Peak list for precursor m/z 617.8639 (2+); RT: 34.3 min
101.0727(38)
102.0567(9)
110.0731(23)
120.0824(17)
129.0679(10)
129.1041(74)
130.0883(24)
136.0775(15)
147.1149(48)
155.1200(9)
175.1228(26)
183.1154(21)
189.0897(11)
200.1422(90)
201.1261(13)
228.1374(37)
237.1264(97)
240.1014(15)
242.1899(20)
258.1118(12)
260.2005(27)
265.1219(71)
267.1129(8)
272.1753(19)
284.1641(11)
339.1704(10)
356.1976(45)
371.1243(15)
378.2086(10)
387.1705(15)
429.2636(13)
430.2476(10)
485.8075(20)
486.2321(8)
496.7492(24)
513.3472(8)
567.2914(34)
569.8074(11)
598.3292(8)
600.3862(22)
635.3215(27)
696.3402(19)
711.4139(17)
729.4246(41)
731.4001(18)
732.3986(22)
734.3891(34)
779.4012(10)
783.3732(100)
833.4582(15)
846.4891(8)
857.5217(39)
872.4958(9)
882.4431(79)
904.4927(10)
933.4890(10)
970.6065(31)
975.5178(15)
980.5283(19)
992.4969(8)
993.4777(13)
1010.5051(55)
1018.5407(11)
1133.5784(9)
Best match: TYLKESGPVIK - 0.99
Modified residues: none | Chemical formula: C57H95N13O17 | Monoisotopic mass: 1233.6969 Da | Backbone bonds with an ion: 8 of 10 | Protein match: UPF0297 protein CKN69_11375 (CKN69_11375, A0A2R8A0Z0) | Observed mass: 1233.713 Da
Annotation: imm E at 102.0567, y1-H2O at 129.1041, y1-NH3 at 130.0883, imm Y at 136.0775, y1 at 147.1149, a2 at 237.1264, y2-H2O at 242.1899, y2 at 260.2005, b2 at 265.1219, b3 at 378.2086, y8^2+ at 429.2636, y9^2+ at 485.8075, y5 at 513.3472, y6 at 600.3862, y7-H2O at 711.4139, y7 at 729.4246, b7 at 779.4012, y8 at 857.5217, y9 at 970.6065

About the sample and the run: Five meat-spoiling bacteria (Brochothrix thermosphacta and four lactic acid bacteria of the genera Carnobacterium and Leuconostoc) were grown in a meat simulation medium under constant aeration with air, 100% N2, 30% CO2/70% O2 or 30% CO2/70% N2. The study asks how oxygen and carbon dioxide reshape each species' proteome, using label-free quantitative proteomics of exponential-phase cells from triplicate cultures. Experimental condition: material: bacterial cells; medium: meat simulation medium; time: exponential growth phase. Digestion: trypsin. The spectra come from Q Exactive HF-X, and fragmentation was by HCD.